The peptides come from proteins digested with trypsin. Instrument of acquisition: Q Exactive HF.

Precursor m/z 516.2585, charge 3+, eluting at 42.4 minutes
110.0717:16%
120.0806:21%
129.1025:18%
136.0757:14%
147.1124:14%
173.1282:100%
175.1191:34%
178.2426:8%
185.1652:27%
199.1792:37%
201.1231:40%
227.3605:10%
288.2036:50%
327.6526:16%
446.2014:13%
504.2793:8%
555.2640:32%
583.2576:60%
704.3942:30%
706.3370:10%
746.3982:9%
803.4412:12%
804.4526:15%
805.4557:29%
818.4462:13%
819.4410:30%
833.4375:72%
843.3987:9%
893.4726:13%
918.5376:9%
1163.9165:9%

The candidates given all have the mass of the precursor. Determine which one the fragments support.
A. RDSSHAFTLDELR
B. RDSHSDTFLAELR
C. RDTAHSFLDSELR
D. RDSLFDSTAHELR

(A)

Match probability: 99%
Annotation: 110.0717 is imm H | 120.0806 is imm F | 175.1191 is y1 | 288.2036 is y2 | 327.6526 is b6²⁺ | 446.2014 is b4 | 555.2640 is a5 | 583.2576 is b5 | 746.3982 is y6 | 893.4726 is y7